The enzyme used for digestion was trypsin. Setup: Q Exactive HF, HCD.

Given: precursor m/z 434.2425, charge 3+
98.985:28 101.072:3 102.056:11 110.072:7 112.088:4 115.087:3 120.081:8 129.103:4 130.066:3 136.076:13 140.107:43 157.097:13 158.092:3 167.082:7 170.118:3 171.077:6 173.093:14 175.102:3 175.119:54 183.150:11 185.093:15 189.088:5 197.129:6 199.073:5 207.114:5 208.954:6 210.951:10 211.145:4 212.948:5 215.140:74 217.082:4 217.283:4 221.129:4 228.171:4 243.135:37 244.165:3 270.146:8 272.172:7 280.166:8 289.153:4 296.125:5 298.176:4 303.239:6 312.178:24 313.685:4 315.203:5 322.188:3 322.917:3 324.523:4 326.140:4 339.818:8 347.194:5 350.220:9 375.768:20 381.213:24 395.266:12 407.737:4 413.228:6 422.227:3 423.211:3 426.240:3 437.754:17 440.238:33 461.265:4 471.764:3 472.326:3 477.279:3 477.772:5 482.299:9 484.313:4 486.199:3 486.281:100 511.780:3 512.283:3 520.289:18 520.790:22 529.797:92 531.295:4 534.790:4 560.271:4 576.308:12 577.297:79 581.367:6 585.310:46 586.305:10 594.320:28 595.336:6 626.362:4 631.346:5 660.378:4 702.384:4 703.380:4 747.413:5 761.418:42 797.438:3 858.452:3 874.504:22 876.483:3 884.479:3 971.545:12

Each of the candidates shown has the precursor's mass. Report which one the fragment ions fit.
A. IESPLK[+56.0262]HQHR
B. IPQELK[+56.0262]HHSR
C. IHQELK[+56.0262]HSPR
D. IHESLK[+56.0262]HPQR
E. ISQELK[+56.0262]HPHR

(A)
Matched b and y ions per candidate: 13 for A, 4 for B, 4 for C, 3 for D and 3 for E.

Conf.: 90%
Matched peaks:
- 101.072: Q immonium
- 102.056: E immonium
- 110.072: H immonium
- 112.088: R-NH3 immonium
- 157.097: int SP-CO
- 158.092: y1-NH3
- 167.082: int SP-H2O
- 175.119: y1
- 183.150: int PL-CO
- 185.093: int SP
- 189.088: int ES-CO
- 199.073: int ES-H2O
- 211.145: int PL
- 215.140: a2
- 217.082: int ES
- 243.135: b2
- 280.166: int SPL-H2O
- 289.153: y4(2+)
- 298.176: int SPL
- 312.178: y2
- 322.188: int K[+56.0262]H
- 324.523: y7(3+)
- 381.213: y5(2+)
- 395.266: int PLK[+56.0262]
- 422.227: y3-H2O
- 423.211: y3-NH3
- 437.754: y6(2+)
- 440.238: y3
- 477.772: y7-NH3(2+)
- 482.299: int SPLK[+56.0262]
- 486.281: y7(2+)
- 520.790: y8-H2O(2+)
- 529.797: y8(2+)
- 560.271: y4-NH3
- 577.297: y4
- 585.310: y9-H2O(2+)
- 594.320: y9(2+)
- 761.418: y5
- 797.438: int PLK[+56.0262]HQH
- 874.504: y6